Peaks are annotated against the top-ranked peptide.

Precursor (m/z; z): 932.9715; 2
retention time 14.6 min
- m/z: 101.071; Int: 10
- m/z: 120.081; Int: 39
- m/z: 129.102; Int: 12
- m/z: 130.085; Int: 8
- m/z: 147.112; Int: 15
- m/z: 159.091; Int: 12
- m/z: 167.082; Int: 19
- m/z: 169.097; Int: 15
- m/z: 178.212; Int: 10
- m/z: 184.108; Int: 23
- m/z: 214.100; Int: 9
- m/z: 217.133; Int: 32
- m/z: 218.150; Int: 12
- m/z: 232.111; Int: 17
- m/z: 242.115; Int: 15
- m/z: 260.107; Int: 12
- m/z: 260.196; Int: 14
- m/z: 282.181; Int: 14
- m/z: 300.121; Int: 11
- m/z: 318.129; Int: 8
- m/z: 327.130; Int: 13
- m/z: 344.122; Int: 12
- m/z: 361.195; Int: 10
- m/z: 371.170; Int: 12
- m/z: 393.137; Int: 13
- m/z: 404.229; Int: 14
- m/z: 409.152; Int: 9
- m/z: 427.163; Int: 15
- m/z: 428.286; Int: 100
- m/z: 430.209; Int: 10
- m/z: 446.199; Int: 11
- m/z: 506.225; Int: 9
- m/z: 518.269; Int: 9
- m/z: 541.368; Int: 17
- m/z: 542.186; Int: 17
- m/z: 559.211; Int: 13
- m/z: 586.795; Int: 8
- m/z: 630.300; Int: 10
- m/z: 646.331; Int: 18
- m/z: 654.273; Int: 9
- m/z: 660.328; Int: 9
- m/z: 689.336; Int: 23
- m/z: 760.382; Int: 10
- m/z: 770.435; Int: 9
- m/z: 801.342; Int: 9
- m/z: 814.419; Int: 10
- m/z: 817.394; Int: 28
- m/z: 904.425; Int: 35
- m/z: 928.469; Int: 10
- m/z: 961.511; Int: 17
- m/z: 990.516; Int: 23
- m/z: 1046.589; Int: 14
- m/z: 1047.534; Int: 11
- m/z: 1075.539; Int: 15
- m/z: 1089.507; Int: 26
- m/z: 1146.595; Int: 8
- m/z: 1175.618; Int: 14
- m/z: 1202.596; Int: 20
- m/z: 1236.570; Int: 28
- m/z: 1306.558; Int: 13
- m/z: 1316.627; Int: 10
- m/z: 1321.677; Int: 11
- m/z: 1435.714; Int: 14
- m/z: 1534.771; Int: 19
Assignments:
y1	147.11
y2	260.20
y4	428.29
y5	541.37
y7	770.44
y9	1046.59
y10	1175.62
b2	260.11
y1-H2O	129.10
y1-NH3	130.09
b3-NH3	344.12
b5-H2O	559.21
b7-H2O	801.34
b11-H2O	1306.56
a1	101.07
a2	232.11
internal-LPA	282.18
internal-TTD-H2O	300.12
internal-TTD	318.13
internal-YND	393.14
internal-IYND	506.23
Peptide matches:
1. QMTTDLEIYNDLPALK	99%
Elemental formula: C82H133N19O28S
Precursor error: -0.2 ppm
Explained intensity: 34%
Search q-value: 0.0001
Precursor neutral mass: 1863.928 Da
Residues whose order the peaks leave open: Q1-M2, T3-L6, I8-Y9, N10-D11, P13-A14

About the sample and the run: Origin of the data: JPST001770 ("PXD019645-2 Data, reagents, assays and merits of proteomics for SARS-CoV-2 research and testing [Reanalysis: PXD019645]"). Peptides were produced with trypsin as the protease. Instrument: Orbitrap Fusion Lumos.